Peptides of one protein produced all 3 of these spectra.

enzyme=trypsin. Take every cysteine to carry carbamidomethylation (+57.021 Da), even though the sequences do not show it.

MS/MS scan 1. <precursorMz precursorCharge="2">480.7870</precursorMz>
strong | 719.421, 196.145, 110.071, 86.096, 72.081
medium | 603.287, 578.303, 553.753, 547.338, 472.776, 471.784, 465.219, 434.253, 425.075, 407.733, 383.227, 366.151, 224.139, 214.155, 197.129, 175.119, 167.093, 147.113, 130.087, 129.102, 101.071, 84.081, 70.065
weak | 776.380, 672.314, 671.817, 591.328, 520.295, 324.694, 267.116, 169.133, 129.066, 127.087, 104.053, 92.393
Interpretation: QIATIMRK
Chance of being right: 0.99
Fragment ions:
m/z 147.11: y1
m/z 434.25: y3
m/z 547.34: y4
m/z 324.69: y5^2+
m/z 719.42: y6
m/z 407.73: b7^2+
m/z 129.10: y1-H2O
m/z 130.09: y1-NH3
m/z 224.14: b2-H2O
m/z 101.07: a1
m/z 214.16: a2
m/z 471.78: prec-H2O^2+
m/z 84.08: immonium K-NH3
m/z 86.10: immonium L/I
m/z 104.05: immonium M

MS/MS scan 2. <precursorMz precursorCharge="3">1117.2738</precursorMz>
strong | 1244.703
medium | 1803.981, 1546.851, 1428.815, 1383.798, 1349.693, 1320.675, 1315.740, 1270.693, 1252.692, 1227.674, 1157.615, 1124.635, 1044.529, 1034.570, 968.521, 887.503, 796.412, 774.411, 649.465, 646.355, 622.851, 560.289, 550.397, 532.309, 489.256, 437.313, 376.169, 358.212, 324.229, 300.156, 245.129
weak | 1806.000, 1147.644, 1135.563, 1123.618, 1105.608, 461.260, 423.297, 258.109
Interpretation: ILPLLVEEDTFLYPFMIAPIFLQNNASIK
Chance of being right: 0.99
Fragment ions:
m/z 532.31: y5
m/z 646.36: y6
m/z 774.41: y7
m/z 887.50: y8
m/z 1034.57: y9
m/z 1147.64: y10
m/z 1244.70: y11
m/z 622.85: y11^2+
m/z 1315.74: y12
m/z 1428.82: y13
m/z 1803.98: y16
m/z 324.23: b3
m/z 437.31: b4
m/z 550.40: b5
m/z 649.47: b6
m/z 1123.62: b10
m/z 1270.69: b11
m/z 1383.80: b12
m/z 1546.85: b13
m/z 1227.67: y11-NH3
m/z 1105.61: b10-H2O
m/z 1252.69: b11-H2O
m/z 245.13: internal PF
m/z 358.21: internal PIF
m/z 376.17: internal PFM
m/z 423.30: internal PLLV
m/z 489.26: internal PFMI
m/z 560.29: internal PFMIA

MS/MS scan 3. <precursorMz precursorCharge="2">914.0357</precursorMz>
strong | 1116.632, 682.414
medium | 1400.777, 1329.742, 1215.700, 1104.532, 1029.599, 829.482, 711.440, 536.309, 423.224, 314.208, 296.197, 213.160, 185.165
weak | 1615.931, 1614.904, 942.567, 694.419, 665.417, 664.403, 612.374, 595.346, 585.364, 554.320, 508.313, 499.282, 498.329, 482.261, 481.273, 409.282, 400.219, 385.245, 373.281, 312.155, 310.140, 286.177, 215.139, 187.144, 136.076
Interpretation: VITLANVSSLFPPDLIK
Chance of being right: 0.99
Fragment ions:
m/z 373.28: y3
m/z 585.36: y5
m/z 682.41: y6
m/z 829.48: y7
m/z 942.57: y8
m/z 1029.60: y9
m/z 1116.63: y10
m/z 1215.70: y11
m/z 1329.74: y12
m/z 1400.78: y13
m/z 1614.90: y15
m/z 213.16: b2
m/z 314.21: b3
m/z 498.33: b5
m/z 612.37: b6
m/z 711.44: b7
m/z 664.40: y6-H2O
m/z 296.20: b3-H2O
m/z 409.28: b4-H2O
m/z 595.35: b6-NH3
m/z 694.42: b7-NH3
m/z 185.17: a2
m/z 187.14: internal IT-CO
m/z 215.14: internal IT
m/z 286.18: internal TLA
m/z 310.14: internal PPD
m/z 400.22: internal TLAN
m/z 423.22: internal PPDL
m/z 536.31: internal PPDLI

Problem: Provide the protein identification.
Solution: Lon protease (lon, P55995, Helicobacter pylori).

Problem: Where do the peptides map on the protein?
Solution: ILPLLVEEDTFLYPFMIAPIFLQNNASIK (8-36), VITLANVSSLFPPDLIK (136-152), QIATIMRK (559-566).

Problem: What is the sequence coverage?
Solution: They cover 6% of the protein, 54 of its 835 residues.